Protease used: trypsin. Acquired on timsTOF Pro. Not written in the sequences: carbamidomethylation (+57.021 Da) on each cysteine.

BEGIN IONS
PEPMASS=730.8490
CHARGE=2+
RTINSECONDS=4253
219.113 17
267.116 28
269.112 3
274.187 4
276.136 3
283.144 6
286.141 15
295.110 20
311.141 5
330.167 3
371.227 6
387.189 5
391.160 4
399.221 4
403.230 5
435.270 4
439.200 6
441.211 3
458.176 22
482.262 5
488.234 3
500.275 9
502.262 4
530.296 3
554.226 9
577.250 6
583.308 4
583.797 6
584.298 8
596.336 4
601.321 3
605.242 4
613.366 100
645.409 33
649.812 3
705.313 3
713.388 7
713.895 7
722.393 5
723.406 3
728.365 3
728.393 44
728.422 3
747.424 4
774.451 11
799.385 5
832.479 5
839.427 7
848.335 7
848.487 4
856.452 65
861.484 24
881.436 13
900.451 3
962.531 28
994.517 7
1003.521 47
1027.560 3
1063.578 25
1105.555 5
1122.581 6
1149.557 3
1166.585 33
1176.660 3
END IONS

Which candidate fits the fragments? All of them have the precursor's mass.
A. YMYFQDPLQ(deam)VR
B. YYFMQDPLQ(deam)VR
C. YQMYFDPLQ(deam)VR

Answer: A
Tally of matched b and y ions: 13 for A, 7 for B and 5 for C.

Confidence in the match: confident
Peak labels:
274.187 → y2
403.230 → y3
613.366 → y5
728.393 → y6
856.452 → y7
1003.521 → y8
502.262 → y8++
1166.585 → y9
583.797 → y9++
295.110 → b2
458.176 → b3
605.242 → b4
848.335 → b6
596.336 → y5-NH3
839.427 → y7-NH3
1149.557 → y9-NH3
267.116 → a2
577.250 → a4
276.136 → int. FQ
283.144 → int. YF-CO
311.141 → int. YF
391.160 → int. FQD
439.200 → int. YFQ
554.226 → int. YFQD
584.298 → y9++ isotope